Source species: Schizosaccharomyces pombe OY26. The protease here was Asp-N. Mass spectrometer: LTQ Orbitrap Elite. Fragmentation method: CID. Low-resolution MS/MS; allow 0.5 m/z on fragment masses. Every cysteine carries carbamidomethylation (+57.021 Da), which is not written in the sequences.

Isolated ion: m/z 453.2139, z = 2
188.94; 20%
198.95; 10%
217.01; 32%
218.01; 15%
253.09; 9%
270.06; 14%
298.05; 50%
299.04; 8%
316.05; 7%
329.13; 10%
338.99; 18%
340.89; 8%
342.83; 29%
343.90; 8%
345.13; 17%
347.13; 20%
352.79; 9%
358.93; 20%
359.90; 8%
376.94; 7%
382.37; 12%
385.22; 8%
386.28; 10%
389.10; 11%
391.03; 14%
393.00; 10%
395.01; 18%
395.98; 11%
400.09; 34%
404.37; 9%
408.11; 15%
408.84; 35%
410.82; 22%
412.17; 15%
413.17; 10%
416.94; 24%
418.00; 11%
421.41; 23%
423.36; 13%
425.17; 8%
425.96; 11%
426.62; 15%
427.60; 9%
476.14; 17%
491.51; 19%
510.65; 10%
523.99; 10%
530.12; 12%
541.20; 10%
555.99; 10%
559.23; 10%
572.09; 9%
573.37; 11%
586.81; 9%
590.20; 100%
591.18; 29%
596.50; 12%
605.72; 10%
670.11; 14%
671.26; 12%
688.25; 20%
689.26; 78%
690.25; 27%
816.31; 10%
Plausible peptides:
  DTVNEEKA (99%)
Mods: none
Elemental formula: C36H60N10O17
Calculated monoisotopic mass: 904.4138 Da
Precursor error: -0.6 ppm
Taxon: Schizosaccharomyces pombe
Peak annotations:
  188.94 a2
  198.95 b2-H2O
  217.01 b2
  298.05 b3-H2O
  316.05 b3
  329.13 y3-H2O
  345.13 y6 2+
  347.13 y3
  408.84 b7 2+
  476.14 y4
  541.20 b5-H2O
  559.23 b5
  590.20 y5
  591.18 y5 isotope
  688.25 b6
  689.26 y6
  690.25 y6 isotope
  816.31 b7